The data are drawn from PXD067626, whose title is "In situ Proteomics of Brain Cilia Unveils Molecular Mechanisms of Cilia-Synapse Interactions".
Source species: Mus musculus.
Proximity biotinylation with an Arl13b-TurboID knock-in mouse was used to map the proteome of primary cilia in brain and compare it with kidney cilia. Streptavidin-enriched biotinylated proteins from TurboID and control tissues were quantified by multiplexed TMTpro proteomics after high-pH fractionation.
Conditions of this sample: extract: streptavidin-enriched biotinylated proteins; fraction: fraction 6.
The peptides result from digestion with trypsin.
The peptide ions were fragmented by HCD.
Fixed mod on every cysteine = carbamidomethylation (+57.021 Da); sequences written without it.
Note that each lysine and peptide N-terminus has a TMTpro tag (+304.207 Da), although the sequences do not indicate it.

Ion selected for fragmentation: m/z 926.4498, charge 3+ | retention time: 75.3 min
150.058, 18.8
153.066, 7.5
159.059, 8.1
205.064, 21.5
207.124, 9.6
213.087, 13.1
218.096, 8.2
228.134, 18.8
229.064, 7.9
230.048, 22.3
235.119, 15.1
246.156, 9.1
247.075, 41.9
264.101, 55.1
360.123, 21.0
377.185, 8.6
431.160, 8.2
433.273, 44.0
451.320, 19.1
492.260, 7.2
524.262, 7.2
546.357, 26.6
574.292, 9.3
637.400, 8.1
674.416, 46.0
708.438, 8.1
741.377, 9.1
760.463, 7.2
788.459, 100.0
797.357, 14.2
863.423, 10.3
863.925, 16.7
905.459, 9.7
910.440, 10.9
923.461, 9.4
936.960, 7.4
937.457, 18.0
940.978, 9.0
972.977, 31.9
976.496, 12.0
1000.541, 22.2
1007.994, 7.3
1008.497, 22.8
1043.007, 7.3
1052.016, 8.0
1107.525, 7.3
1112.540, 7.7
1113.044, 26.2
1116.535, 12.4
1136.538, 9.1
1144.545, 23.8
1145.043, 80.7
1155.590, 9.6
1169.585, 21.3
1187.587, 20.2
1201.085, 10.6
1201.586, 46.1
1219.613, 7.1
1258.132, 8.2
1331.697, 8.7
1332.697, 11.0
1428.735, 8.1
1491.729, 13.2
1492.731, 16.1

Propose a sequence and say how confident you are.
1) QLQNPDM[+15.9949]ALCPHFAASEGLINM	99%

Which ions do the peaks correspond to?
150.058 -> y1; 264.101 -> y2; 377.185 -> y3; 433.273 -> b1; 546.357 -> b2; 674.416 -> b3; 788.459 -> b4; 1000.541 -> b6; 1331.697 -> b9; 1491.729 -> b10; 863.423 -> b12++; 936.960 -> b13++; 1007.994 -> b15++; 1144.545 -> b18++; 1201.085 -> b19++; 247.075 -> y2-NH3; 1201.586 -> b8-NH3; 1043.007 -> b16-NH3++; 1107.525 -> b17-NH3++; 760.463 -> a4; 207.124 -> internal-PH-CO; 213.087 -> internal-PD; 228.134 -> internal-IN; 235.119 -> internal-PH; 360.123 -> internal-PDM[+15.9949]; 431.160 -> internal-PDM[+15.9949]A; 524.262 -> internal-PHFAA; 863.925 -> b12++ isotope; 1332.697 -> b9 isotope; 1492.731 -> b10 isotope

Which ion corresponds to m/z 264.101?
At m/z 264.101 the ion is y2, which denotes the last 2 residues (NM), charge 1+.